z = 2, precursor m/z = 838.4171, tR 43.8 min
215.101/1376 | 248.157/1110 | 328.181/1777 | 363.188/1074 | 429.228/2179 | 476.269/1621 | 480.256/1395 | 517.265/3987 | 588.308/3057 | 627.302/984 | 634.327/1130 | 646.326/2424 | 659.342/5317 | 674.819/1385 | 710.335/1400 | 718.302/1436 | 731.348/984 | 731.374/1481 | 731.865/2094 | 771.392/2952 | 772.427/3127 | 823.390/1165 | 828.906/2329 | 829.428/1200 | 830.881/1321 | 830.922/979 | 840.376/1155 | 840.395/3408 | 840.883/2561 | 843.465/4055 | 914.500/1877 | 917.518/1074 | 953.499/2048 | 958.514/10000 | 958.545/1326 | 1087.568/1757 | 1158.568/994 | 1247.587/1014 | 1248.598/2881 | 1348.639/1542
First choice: DVITC(cam)EPQGSLIDTK
Probability correct: 99%
PTMs: carbamidomethylation on C5; Chemical formula: C70H118N18O27S; Calculated mass: 1674.8135 Da; Precursor mass error: +3.7 ppm; Share of listed intensity explained: 37%; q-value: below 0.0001; Taxon: Homo sapiens; Order not fixed by the main ion series: D1-V2, P7-L11, T14-K15
Marked peaks: {"215.101": "b2", "248.157": "y2", "328.181": "b3", "363.188": "y3", "429.228": "b4", "476.269": "y4", "674.819": "y12^2", "718.302": "b6", "731.374": "y13^2", "843.465": "y8-H2O", "958.514": "y9", "1087.568": "y10", "1247.587": "y11", "1348.639": "y12"}
Looks chimeric with: FLEQQNAALAAEVNR/2 at m/z 837.43, with y5 588.308, y6 659.342, y7 772.427, y9 914.500

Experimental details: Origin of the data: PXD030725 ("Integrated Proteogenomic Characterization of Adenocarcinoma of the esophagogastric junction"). The biological source of the sample is Homo sapiens. Sample details: material: esophagogastric junction tissue. The protease here was trypsin. Measurements were performed with autoflex as the instrument.